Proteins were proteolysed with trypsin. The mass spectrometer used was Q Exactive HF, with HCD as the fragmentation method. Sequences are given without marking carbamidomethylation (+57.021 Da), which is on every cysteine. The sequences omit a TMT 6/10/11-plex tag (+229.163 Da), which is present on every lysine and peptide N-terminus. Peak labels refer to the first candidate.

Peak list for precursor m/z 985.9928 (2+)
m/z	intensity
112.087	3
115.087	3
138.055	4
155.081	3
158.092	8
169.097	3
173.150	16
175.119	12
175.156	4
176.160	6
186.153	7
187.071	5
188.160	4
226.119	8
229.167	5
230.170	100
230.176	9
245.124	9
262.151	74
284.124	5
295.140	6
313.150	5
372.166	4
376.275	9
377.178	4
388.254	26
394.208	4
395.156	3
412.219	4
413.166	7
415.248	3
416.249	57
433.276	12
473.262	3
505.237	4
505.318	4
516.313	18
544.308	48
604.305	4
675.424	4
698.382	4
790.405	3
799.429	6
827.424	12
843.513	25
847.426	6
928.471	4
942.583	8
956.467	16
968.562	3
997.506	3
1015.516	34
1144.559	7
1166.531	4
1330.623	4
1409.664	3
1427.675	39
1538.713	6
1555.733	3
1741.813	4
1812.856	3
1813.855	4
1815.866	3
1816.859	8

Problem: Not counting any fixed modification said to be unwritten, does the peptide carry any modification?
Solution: No modifications to list.

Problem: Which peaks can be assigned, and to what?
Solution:
imm(R-NH3) 112.087
internal-PG 155.081
y_1-NH3 158.092
internal-PA 169.097
y_1 175.119
internal-GE 187.071
internal-QP 226.119
cleaved tag 230.170
y_2-NH3 245.124
y_2 262.151
internal-PGE 284.124
internal-PAGS 313.150
y_3 377.178
a_1 388.254
internal-PAGSV 412.219
internal-PGEE 413.166
b_1 416.249
y_4 505.237
a_2 516.313
b_2 544.308
y_5 604.305
b_4 698.382
y_7 790.405
a_5 799.429
b_5 827.424
y_8 847.426
a_6 928.471
b_6 956.467
y_10-H2O 997.506
y_10 1015.516
y_11 1144.559
y_13 1330.623
y_14-H2O 1409.664
y_14 1427.675
y_15-NH3 1538.713
y_15 1555.733

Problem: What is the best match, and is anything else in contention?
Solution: WQPGEEPAGSVVQDSR
Chance of being right: 99%